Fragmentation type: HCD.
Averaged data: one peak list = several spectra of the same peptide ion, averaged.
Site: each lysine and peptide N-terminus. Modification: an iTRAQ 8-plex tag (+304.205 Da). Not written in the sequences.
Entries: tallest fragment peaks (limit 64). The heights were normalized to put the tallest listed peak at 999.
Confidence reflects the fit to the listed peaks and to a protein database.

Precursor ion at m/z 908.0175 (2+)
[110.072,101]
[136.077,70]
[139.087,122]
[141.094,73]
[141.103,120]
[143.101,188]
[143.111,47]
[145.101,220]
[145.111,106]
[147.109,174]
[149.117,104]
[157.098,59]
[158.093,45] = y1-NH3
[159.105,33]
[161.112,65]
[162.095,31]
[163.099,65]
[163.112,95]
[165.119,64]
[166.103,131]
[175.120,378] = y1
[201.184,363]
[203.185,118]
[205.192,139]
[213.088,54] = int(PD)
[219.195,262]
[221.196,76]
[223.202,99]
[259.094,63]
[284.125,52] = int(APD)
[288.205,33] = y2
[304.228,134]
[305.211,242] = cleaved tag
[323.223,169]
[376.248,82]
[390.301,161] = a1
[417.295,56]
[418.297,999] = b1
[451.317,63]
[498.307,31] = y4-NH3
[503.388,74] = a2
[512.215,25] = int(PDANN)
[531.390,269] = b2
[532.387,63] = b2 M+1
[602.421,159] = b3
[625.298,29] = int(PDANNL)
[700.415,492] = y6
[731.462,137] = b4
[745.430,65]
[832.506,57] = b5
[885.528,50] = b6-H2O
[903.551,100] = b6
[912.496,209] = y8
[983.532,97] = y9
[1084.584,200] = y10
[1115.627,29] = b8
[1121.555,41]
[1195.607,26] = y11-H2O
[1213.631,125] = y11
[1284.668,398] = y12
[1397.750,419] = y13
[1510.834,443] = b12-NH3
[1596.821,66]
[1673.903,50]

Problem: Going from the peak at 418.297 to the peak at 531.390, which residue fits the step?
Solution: Between the peaks lies a gap of 113.093, matching leucine or isoleucine (L/I), for which the residue mass is 113.084.

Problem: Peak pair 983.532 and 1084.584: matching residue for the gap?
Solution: The gap amounts to 101.052; the matching residue is threonine (T) at residue mass 101.048.

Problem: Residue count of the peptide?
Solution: A total of 14 residues.

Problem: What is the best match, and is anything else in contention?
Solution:
- LIAETAPDANNLLR 0.99

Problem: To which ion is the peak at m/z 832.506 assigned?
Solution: The peak at m/z 832.506 is the ion b5, which here means the first 5 residues (LIAET), charge 1+.

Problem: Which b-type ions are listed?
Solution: b1, b2, b3, b4, b5, b6 and b8.

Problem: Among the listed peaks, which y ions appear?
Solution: y1, y2, y6, y8, y9, y10, y11, y12 and y13.